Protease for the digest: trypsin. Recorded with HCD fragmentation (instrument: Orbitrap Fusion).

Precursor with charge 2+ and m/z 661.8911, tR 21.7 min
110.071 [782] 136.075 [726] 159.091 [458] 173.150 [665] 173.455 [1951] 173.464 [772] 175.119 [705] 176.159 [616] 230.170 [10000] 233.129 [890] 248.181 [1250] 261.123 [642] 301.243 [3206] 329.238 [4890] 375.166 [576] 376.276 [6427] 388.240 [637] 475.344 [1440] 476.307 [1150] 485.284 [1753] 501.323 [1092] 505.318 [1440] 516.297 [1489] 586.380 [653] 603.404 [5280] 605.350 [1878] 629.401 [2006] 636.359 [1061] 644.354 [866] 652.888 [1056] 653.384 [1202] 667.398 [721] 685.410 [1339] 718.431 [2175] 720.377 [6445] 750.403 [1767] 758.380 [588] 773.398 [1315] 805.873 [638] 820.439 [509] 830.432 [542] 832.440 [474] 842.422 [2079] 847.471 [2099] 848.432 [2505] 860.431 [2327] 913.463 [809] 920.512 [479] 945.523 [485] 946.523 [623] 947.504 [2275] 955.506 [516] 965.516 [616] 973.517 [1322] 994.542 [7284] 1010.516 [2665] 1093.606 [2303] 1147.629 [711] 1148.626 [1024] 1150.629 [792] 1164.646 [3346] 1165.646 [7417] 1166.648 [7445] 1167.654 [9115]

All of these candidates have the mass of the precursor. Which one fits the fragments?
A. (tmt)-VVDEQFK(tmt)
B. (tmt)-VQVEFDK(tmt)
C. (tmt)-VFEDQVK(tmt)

Option C: (tmt)-VFEDQVK(tmt). b and y ions that find a matching peak: 4 for A, 5 for B and 12 for C.

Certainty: near certain, 99%
Peak assignments: y1 = 376.28, y2 = 475.34, y3 = 603.40, y4 = 718.43, y5 = 847.47, y6 = 994.54, b1 = 329.24, b2 = 476.31, b3 = 605.35, b4 = 720.38, b5 = 848.43, b6 = 947.50, y3-NH3 = 586.38, b5-H2O = 830.43, a1 = 301.24, a5 = 820.44, parent-H2O²⁺ = 652.89, intact tag = 230.17, parent-H2O²⁺ 13C = 653.38